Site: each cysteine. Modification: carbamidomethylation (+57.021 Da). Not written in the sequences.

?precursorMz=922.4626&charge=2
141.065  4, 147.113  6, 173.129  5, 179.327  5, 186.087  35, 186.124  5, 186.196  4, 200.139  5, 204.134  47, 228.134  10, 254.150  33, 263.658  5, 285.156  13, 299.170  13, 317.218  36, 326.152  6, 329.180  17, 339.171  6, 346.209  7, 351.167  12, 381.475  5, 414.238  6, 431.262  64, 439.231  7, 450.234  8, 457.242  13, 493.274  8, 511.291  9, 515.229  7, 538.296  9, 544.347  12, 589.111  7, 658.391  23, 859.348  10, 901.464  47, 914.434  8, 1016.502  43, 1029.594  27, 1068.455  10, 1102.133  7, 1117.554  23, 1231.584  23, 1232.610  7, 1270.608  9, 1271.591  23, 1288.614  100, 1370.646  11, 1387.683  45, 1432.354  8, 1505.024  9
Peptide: ASIGQVGNTDNENINLGK
Posterior probability: 0.99
Competing matches: n/a
Mods: none
Monoisotopic mass: 1842.9072 Da
Precursor mass error: +1.9 ppm
Share of listed intensity explained: 79%
Bond coverage: 13 of 17
From protein: Large ribosomal subunit protein uL2 (rplB, Q6MJ17)
Location: 190-207
Protein's organism: Bdellovibrio bacteriovorus
Precursor neutral mass: 1842.911 Da
Order not fixed by the main ion series: A1-G4, N11-E12
Peak assignments: 147.113 = y1; 204.134 = y2; 317.218 = y3; 431.262 = y4; 544.347 = y5; 658.391 = y6; 901.464 = y8; 1016.502 = y9; 1117.554 = y10; 1231.584 = y11; 1288.614 = y12; 1387.683 = y13; 329.180 = b4; 457.242 = b5; 186.124 = y2-H2O; 414.238 = y4-NH3; 1270.608 = y12-H2O; 1271.591 = y12-NH3; 1370.646 = y13-NH3; 141.065 = b2-H2O; 254.150 = b3-H2O; 439.231 = b5-H2O; 538.296 = b6-H2O; 186.087 = internal-GQ; 200.139 = internal-QV-CO; 228.134 = internal-QV; 285.156 = internal-GQV; 299.170 = internal-IGQ

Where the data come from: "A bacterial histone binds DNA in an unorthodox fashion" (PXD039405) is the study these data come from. Conditions of this sample: organism: Bdellovibrio bacteriovorus; material: cells; extract: whole cell extract; method: Q Exactive, HCD, 120 min gradient. enzyme=trypsin. Fragmentation = HCD.